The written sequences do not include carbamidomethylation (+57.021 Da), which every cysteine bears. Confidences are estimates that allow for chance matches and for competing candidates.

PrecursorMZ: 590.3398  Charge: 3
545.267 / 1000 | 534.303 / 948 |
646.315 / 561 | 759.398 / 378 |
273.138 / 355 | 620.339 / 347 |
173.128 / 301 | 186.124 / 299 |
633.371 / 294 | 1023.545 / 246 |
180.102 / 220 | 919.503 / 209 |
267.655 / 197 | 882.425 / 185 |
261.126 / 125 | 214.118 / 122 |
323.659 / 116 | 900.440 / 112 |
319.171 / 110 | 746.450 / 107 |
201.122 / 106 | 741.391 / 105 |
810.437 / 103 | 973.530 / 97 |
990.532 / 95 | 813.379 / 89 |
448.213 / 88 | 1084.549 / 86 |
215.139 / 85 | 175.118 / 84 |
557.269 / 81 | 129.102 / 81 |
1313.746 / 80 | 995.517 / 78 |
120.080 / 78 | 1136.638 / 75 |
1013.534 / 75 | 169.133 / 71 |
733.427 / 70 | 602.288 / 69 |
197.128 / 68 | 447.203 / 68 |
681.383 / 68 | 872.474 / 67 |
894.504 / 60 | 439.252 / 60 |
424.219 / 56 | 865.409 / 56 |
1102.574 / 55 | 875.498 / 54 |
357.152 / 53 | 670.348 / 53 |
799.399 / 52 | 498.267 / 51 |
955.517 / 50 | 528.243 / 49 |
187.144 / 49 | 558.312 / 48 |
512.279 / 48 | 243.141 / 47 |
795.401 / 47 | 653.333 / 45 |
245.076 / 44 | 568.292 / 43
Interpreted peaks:
mz,ion
175.118,y1
534.303,y4
267.655,y4++
633.371,y5
746.450,y6
875.498,y7
990.532,y8
1313.746,y11
214.118,b2
894.504,b8
1023.545,b9
512.279,b9++
1136.638,b10
186.124,a2
439.252,int PLLD
681.383,int PLLDEI
First choice: NVNKPLLDEIVPVYR (0.90)
PTMs: none | Chemical formula: C81H133N21O23 | Theoretical neutral mass: 1767.9883 Da | Precursor mass error: +5.2 ppm | Explained intensity: 31% | Backbone bonds with an ion: 8 of 14 | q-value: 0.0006 | Measured neutral mass: 1767.998 Da | Order taken from the database: N1-V2, N3-K4, P5-L7, P12-Y14
Likely also present: SLNNQIETLLTPEGSR, charge 3, m/z 591.31; its peaks: b2 201.122, y3 319.171, y4 448.213, y5 545.267, b5 557.269, y6 646.315, b6 670.348, y7 759.398, b7 799.399, b8 900.440, y9 973.530, y10 1102.574

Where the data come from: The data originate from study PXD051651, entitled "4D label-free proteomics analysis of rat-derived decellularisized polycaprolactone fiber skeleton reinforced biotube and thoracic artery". The sample material stems from Rattus norvegicus. Enzyme used for proteolysis: trypsin. These are HCD spectra acquired on Orbitrap Fusion.